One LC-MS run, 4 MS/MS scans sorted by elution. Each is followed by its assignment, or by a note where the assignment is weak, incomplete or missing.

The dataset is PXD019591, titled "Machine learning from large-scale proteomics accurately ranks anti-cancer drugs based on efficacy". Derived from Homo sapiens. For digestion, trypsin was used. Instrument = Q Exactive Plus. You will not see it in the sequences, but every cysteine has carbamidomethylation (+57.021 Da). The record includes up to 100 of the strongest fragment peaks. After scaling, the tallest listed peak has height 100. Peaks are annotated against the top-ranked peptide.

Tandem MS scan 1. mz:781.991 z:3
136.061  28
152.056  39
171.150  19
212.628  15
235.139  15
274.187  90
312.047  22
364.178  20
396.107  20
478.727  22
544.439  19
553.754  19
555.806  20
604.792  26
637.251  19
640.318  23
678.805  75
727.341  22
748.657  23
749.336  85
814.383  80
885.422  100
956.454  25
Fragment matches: 640.32 y5, 727.34 y6, 364.18 y6^2, 814.38 y7, 885.42 y8, 956.45 y9, 478.73 y9^2, 749.34 precursor-H3PO4^3
Suggested sequence: [Gln->pyro-Glu]-QSGT[Phospho]PHAETSSGGQAASSHEQAR
P(correct): 20%
Runners-up: [Gln->pyro-Glu]-QSGTPHAETSS[Phospho]GGQAASSHEQAR (15%); [Gln->pyro-Glu]-QSGTPHAETS[Phospho]SGGQAASSHEQAR (10%); [Gln->pyro-Glu]-QSGTPHAET[Phospho]SSGGQAASSHEQAR (5%)
Positional isomers that this scan does not fully resolve.

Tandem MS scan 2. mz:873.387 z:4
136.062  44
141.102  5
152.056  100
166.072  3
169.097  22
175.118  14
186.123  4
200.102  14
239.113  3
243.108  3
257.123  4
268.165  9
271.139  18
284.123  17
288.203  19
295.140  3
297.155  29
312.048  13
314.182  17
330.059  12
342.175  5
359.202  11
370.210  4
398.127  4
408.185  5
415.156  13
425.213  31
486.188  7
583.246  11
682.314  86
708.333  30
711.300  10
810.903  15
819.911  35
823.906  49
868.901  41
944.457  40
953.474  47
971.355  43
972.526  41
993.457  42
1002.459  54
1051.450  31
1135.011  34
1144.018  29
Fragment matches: 175.12 y1, 868.90 y15^2, 1051.45 y18^2, 243.11 b3, 415.16 b5, 583.25 b7, 682.31 b8, 819.91 y15-H3PO4^2, 1002.46 y18-H3PO4^2, 1144.02 y21-H3PO4^2, 398.13 b5-NH3, 268.17 internal-PAV, 284.12 internal-DPA, 297.16 internal-PAQ, 425.21 internal-PAQQ
Suggested sequence: GGQGDPAVPAQQPADPST[Phospho]PERQSS[Phospho]PSGSEQLVR
P(correct): 50%
Runners-up: GGQGDPAVPAQQPADPS[Phospho]TPERQSS[Phospho]PSGSEQLVR (20%); GGQGDPAVPAQQPADPST[Phospho]PERQS[Phospho]SPSGSEQLVR (10%)
Positional isomers that this scan does not fully resolve.

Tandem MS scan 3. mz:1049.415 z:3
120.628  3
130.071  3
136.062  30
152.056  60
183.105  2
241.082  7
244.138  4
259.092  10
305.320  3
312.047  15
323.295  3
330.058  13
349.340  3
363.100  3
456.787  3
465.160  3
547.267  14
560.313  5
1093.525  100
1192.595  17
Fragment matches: 560.31 y4, 1093.53 y9, 547.27 y9^2, 1192.60 y10, 244.14 b2, 241.08 internal-EE-H2O, 259.09 internal-EE
Suggested sequence: RSS[Phospho]TS[Phospho]GDTEEEEEEEVVPFSSDEQKR
P(correct): 15%
Runners-up: RSS[Phospho]TSGDT[Phospho]EEEEEEEVVPFSSDEQKR (10%); RSS[Phospho]T[Phospho]SGDTEEEEEEEVVPFSSDEQKR (10%); RSST[Phospho]S[Phospho]GDTEEEEEEEVVPFSSDEQKR (5%)
Positional isomers that this scan does not fully resolve.

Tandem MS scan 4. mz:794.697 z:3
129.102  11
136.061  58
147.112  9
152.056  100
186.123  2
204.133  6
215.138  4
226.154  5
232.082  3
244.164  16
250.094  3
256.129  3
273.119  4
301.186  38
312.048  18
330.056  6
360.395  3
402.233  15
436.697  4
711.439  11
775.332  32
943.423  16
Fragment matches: 147.11 y1, 204.13 y2, 301.19 y3, 402.23 y4, 711.44 y7, 775.33 b6, 436.70 b7^2, 943.42 b8, 129.10 y1-H2O, 186.12 y2-H2O, 256.13 internal-PAS
Suggested sequence: SRWDETPASQMGGST[Phospho]PVLTPGK
P(correct): 55%
Runners-up: SRWDETPASQMGGS[Phospho]TPVLTPGK (25%); SRWDETPAS[Phospho]QMGGSTPVLTPGK (10%)
Positional isomers that this scan does not fully resolve.